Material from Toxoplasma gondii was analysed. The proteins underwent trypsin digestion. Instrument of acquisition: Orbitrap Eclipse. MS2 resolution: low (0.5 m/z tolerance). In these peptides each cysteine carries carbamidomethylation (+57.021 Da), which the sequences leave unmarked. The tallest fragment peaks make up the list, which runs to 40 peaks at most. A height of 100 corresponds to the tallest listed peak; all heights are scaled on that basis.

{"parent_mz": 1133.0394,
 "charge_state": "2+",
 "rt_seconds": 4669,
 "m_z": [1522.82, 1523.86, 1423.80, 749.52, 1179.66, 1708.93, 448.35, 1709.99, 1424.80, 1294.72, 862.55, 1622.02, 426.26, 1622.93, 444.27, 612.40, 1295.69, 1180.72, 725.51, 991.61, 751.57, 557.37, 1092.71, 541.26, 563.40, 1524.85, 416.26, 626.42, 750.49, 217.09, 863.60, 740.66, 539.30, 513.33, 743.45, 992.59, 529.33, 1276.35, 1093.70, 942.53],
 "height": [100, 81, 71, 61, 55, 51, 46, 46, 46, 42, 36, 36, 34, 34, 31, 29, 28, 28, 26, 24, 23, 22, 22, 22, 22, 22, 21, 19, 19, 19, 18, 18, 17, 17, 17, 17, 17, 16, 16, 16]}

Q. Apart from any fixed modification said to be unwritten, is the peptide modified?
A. No, nothing to report.

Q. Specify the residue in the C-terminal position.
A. Arginine, R.

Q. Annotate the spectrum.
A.
217.09  b2
416.26  a5
426.26  b5-H2O
444.27  b5
448.35  y4
529.33  a6
539.30  b6-H2O
557.37  b6
563.40  y5
626.42  b7-H2O
725.51  b8-H2O
743.45  b8
749.52  y7
750.49  y7 isotope
862.55  y8
863.60  y8 isotope
991.61  y9
992.59  y9 isotope
1092.71  y10
1093.70  y10 isotope
1179.66  y11
1180.72  y11 isotope
1294.72  y12
1295.69  y12 isotope
1423.80  y13
1424.80  y13 isotope
1522.82  y14
1523.86  y14 isotope
1622.02  y15
1622.93  y15 isotope
1708.93  y16
1709.99  y16 isotope

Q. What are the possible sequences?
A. SEVGALSVVEDSTEIGEDSSVR
Estimated confidence: 99%

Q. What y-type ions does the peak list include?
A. y4, y5, y7, y8, y9, y10, y11, y12, y13, y14, y15 and y16.

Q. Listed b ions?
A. b2, b5, b6 and b8.

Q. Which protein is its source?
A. Eukaryotic initiation factor-2B, epsilon subunit, putative (TGME49_272640, S8G9Z9), residues 456 to 477.

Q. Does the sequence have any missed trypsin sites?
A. Missed sites: 0.